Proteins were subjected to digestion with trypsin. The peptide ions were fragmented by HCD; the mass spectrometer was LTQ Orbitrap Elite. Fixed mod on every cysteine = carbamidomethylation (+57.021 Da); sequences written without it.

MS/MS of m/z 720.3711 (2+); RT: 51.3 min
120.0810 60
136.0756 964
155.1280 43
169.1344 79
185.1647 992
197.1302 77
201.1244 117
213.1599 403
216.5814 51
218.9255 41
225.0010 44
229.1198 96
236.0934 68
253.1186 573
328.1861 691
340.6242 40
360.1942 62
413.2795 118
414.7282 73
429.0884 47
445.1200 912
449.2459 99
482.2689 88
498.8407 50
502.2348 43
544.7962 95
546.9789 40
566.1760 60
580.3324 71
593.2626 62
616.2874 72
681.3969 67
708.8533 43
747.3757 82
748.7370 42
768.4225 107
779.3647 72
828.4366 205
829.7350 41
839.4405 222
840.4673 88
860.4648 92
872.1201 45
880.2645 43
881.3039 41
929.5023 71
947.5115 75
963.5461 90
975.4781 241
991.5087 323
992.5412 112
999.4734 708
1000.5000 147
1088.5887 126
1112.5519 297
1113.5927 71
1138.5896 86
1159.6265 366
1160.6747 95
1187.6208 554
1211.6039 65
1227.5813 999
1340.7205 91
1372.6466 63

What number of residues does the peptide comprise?
The peptide is 12 residues long.

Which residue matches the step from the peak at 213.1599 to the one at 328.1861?
The residue mass of aspartate (D) is 115.0269, which matches the gap of 115.0262.

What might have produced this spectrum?
  VLDICARYPVYA (almost certain)

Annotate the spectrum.
mz,ion
253.1186,y2
449.2459,y4
839.4405,y7
999.4734,y8
1112.5519,y9
1227.5813,y10
213.1599,b2
328.1861,b3
828.4366,b7
414.7282,b7++
991.5087,b8
1187.6208,b10
185.1647,a2
1159.6265,a10
169.1344,int. PV-CO
197.1302,int. PV
201.1244,int. LD-CO
229.1198,int. LD
360.1942,int. YPV
502.2348,int. LDIC
136.0756,immonium Y

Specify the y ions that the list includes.
y2, y4, y7, y8, y9 and y10.

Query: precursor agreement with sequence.
The theoretical value, m/z 720.3712, yields a relative error of -0.2 ppm.